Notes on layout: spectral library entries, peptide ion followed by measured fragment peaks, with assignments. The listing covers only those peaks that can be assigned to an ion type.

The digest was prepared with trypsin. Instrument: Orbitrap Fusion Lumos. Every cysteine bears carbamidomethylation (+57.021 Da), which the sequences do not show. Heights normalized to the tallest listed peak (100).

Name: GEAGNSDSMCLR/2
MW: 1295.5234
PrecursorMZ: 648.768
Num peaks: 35
101.071 2 AG-CO internal
102.055 4 E immonium
129.066 8 AG internal
159.076 39 a2
172.071 7 GN internal
175.119 22 y1
187.071 74 b2
202.082 4 NS internal
240.098 4 b3-H2O
243.108 8 AGN internal
258.107 14 b3
288.202 11 y2
315.129 4 b4
330.141 3 AGNS internal
412.146 8 b5-NH3
431.207 8 y3-NH3
448.233 30 y3
482.703 3 y8-H2O++
499.178 4 b6-NH3
511.216 3 y9-H2O++
579.273 29 y4
666.305 96 y5
763.327 3 y6-H2O
764.312 3 y6-NH3
781.332 70 y6
850.351 19 y7-H2O
868.363 100 y7
965.380 17 y8-NH3
982.406 38 y8
1021.416 4 y9-H2O
1022.402 18 y9-NH3
1039.426 73 y9
1092.450 5 y10-H2O
1093.439 9 y10-NH3
1110.465 41 y10
Est. probability: 99%

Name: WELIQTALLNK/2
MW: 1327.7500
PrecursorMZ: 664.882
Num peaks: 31
129.102 10 y1-H2O
130.086 3 y1-NH3
147.113 8 y1
159.091 49 W immonium
199.180 10 LI-CO internal
227.175 5 LI internal
230.112 4 QT internal
242.149 4 IQ internal
244.129 5 y2-NH3
261.155 27 y2
286.176 8 TAL internal
288.134 33 a2
301.150 5 QTA internal
316.129 100 b2
374.239 21 y3
399.260 6 TALL internal
414.234 10 IQTA internal
429.212 36 b3
487.324 19 y4
558.360 16 y5
656.368 4 precursor-NH3++
659.408 31 y6
769.455 13 y7-H2O
770.440 27 y7-NH3
787.465 42 y7
883.525 3 y8-NH3
900.550 46 y8
996.615 3 y9-NH3
1013.633 50 y9
1124.660 7 y10-H2O
1142.677 21 y10
Est. probability: 99%

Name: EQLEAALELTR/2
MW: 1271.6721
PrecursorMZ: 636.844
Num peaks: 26
102.055 13 a1
175.119 16 y1
197.128 3 LT-H2O internal
215.138 7 LT internal
240.097 45 b2-H2O
241.078 8 b2-NH3
242.149 4 QL internal
243.133 20 LE internal
258.108 34 b2
276.166 7 y2
314.170 8 LEA internal
353.181 24 b3-H2O
354.168 3 b3-NH3
371.191 5 b3
385.207 3 LEAA internal
389.250 11 y3
482.221 9 b4-H2O
518.292 22 y4
553.260 6 b5-H2O
563.317 3 y10-H2O++
631.376 34 y5
702.414 62 y6
773.450 100 y7
884.484 11 y8-H2O
902.492 96 y8
1015.576 96 y9
Est. probability: 99%

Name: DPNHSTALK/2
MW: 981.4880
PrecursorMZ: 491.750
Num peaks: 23
110.071 16 H immonium
129.102 44 y1-H2O
130.086 53 y1-NH3
147.113 71 y1
185.092 24 a2
195.077 9 b2-H2O
212.102 12 PN internal
260.197 16 y2
328.692 15 y6++
331.236 9 y3
349.162 16 PNH internal
464.186 10 b4
482.741 10 precursor-H2O++
519.313 29 y5
551.224 11 b5
608.278 11 PNHSTA internal
656.367 42 y6
705.294 10 b7-H2O
706.278 14 b7-NH3
723.303 39 b7
770.414 41 y7
850.432 47 y8-NH3
867.467 100 y8
Est. probability: 99%

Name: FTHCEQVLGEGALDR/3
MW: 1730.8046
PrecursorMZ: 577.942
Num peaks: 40
101.071 3 Q immonium
102.055 3 E immonium
110.071 3 H immonium
120.081 7 F immonium
159.076 2 GE-CO internal
171.113 2 LG internal
175.119 14 y1
187.071 4 GE internal
244.092 3 GEG internal
273.120 3 y2-NH3
290.145 4 y2
298.097 2 HC internal
300.155 1 LGE internal
315.129 2 GEGA internal
338.132 1 b5++
350.173 2 y7-H2O++
368.173 1 b3-H2O
403.231 7 y3
418.139 3 CEQ internal
474.265 5 y4
531.288 39 y5
546.211 4 b4
555.193 3 HCEQ internal
642.319 3 y6-H2O
660.330 14 y6
675.253 10 b5
699.346 3 y7-H2O
717.351 100 y7
775.317 6 a6
785.298 4 b6-H2O
786.289 3 b6-NH3
803.313 51 b6
830.435 28 y8
874.385 13 a7
884.370 2 b7-H2O
885.357 3 b7-NH3
902.381 34 b7
929.506 4 y9
1015.465 2 b8
1072.479 2 b9
Est. probability: 99%

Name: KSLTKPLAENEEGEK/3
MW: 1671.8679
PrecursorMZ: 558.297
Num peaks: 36
102.054 5 E immonium
129.102 98 y1-H2O
130.086 9 y1-NH3
147.112 12 y1
173.128 13 SL-CO internal
183.149 11 PL-CO internal
199.108 4 b2-NH3
201.087 3 AE internal
201.123 16 SL internal
211.143 6 PL internal
212.139 8 TK-H2O internal
215.138 3 LT internal
230.149 26 TK internal
258.145 6 y2-H2O
282.181 3 PLA internal
302.171 6 SLT internal
316.149 21 y3-NH3
333.177 15 y3
373.135 4 ENE internal
412.254 7 b4-H2O
430.259 3 b4
444.204 4 y4-H2O
462.217 11 y4
591.262 5 y5
672.830 3 y12++
705.303 17 y6
816.339 4 y7-H2O
834.348 25 y7
905.381 45 y8
1018.467 15 y9
1097.506 12 y10-H2O
1115.518 100 y10
1243.624 13 y11
1457.752 8 y13
1526.772 7 b14
1544.776 57 y14
Est. probability: 99%